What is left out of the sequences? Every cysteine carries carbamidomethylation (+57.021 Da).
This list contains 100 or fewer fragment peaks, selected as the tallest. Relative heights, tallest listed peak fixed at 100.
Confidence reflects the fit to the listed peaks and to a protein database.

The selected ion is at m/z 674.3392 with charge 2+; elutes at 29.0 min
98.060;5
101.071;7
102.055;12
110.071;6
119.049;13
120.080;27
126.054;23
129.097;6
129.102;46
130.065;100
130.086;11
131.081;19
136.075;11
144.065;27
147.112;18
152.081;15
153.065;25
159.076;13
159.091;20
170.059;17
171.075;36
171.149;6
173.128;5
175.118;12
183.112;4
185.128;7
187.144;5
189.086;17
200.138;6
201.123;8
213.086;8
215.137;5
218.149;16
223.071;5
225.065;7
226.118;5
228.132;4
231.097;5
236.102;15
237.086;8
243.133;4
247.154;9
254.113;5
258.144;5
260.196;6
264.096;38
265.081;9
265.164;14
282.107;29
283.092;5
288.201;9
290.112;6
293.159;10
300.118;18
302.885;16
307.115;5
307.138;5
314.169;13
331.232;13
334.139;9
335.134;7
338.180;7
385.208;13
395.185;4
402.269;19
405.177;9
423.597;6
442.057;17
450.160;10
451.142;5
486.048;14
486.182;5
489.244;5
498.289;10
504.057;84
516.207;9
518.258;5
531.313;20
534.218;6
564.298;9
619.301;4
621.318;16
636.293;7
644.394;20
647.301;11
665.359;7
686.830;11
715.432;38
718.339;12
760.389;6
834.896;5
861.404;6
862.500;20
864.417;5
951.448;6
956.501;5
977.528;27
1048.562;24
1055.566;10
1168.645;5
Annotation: y(1) +K (147.112) | y(2) +A (218.149) | y(3) +L (331.232) | y(4) +A (402.269) | y(5) +E (531.313) | y(6) +I (644.394) | y(7) +A (715.432) | y(8) +F (862.500) | y(9) +D (977.528) | y(10) +A (1048.562) | b(2) +[Acetyl]-EQ (300.118) | b(4) +AD (486.182) | y(1)-H2O (129.102) | y(1)-NH3 (130.086) | y(2)-H2O (200.138) | y(2)-NH3 (201.123) | b(2)-H2O (282.107) | b(2)-NH3 (283.092) | a(1) (144.065) | internal-AIE (314.169) | internal-ADF (334.139) | internal-AIEA (385.208) | internal-ADFA (405.177) | Imm-Q (101.071) | Imm-E (102.055) | Imm-F (120.080)
Candidates:
1. [Acetyl]-EQADFAIEALAK, probability 0.45
2. [Acetyl]-EQADFALEALAK, probability 0.45
The I/L forms fit the peaks equally well.
Measured neutral mass: 1346.664 Da

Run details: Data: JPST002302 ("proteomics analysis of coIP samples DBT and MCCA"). Organism(s): Mus musculus. Sample conditions: genotype: wild type; treatment: anti-DBT antibody pull-down. Enzyme used for proteolysis: trypsin. Recorded with HCD fragmentation (instrument: Q Exactive).